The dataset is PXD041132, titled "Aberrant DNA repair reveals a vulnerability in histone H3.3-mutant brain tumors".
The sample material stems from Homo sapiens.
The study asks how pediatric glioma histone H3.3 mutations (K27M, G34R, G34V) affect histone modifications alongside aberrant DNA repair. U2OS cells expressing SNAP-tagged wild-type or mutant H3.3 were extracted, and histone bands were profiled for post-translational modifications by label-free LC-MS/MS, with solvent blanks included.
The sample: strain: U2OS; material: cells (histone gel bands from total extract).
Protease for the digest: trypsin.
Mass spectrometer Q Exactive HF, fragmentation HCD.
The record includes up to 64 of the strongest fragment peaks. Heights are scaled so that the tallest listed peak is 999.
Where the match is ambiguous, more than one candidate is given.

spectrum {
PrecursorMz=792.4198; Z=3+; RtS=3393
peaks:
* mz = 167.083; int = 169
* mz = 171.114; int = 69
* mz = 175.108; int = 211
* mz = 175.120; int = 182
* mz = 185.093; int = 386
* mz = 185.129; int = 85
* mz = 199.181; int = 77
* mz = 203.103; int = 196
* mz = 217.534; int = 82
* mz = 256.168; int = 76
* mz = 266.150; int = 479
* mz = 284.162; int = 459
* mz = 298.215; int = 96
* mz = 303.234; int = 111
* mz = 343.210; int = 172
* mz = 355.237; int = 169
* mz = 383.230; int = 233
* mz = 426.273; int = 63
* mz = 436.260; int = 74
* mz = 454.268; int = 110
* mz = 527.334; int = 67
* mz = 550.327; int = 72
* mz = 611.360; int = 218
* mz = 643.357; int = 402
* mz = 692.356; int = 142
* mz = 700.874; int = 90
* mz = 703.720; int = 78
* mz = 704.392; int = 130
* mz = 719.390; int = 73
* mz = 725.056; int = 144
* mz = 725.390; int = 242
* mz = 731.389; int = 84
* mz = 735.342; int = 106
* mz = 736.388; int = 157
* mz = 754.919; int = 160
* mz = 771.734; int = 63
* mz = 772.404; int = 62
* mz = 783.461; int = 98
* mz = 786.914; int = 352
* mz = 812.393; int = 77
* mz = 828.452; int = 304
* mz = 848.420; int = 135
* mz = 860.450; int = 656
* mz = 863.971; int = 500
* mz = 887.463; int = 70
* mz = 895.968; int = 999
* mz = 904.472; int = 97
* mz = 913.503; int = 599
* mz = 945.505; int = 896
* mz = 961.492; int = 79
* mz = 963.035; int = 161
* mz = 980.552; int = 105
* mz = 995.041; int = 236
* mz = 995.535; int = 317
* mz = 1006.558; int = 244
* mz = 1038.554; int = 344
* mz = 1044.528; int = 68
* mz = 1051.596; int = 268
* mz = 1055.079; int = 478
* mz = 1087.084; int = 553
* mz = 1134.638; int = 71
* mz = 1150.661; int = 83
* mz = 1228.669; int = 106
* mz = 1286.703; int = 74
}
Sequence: TTPSVVAFTADGERLVGM(+15.99)PAK(+56.03)R 0.80
Fragment matches:
175.120  y(1)
527.334  y(4)
731.389  y(6)
550.327  y(9)++
643.357  y(11)++
700.874  y(12)++
736.388  y(13)++
786.914  y(14)++
860.450  y(15)++
895.968  y(16)++
945.505  y(17)++
995.041  y(18)++
1038.554  y(19)++
1087.084  y(20)++
725.056  y(20)+++
203.103  b(2)
904.472  b(9)
611.360  y(11)-CH4SO++
692.356  y(12)-NH3++
704.392  y(13)-CH4SO++
754.919  y(14)-CH4SO++
828.452  y(15)-CH4SO++
863.971  y(16)-CH4SO++
887.463  y(16)-NH3++
913.503  y(17)-CH4SO++
963.035  y(18)-CH4SO++
1006.558  y(19)-CH4SO++
1055.079  y(20)-CH4SO++
185.093  b(2)-H2O
175.108  a(2)
171.114  int VA
256.168  int AK(+56.03)
266.150  int PSV-H2O
284.162  int PSV
383.230  int PSVV
454.268  int PSVVA
725.390  y(20)+++ isotope
995.535  y(18)++ isotope